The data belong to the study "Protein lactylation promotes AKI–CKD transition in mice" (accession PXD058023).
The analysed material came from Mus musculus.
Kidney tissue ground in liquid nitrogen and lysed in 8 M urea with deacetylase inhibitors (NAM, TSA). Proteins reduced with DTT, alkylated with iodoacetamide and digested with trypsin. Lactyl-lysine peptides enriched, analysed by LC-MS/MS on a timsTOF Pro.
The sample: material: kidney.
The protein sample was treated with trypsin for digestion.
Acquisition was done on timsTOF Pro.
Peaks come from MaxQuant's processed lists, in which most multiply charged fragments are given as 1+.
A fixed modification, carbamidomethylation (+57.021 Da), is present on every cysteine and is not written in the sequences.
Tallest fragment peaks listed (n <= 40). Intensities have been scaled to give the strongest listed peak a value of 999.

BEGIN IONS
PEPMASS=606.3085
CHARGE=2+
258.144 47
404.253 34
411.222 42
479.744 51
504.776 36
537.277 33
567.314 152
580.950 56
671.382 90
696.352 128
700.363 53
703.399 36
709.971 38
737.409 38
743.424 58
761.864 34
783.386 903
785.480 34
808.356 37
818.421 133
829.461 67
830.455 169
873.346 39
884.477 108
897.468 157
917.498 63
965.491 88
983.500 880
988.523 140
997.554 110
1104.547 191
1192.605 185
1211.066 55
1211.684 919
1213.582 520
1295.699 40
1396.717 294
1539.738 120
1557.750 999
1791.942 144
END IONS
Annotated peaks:
404.253,y3 +KGK(lac)
567.314,y4 +Y
696.352,y5 +E
783.386,y6 +S
983.500,y8 +SL
258.144,y2-H2O
965.491,y8-H2O
411.222,b4-H2O
Ranking:
* DISLSEYKGK(lac) (0.45)
* DISLSEYK(lac)GK (0.45)
From protein: Peroxiredoxin-1 (Prdx1, P35700) | Protein positions: 28-37 | Species: Mus musculus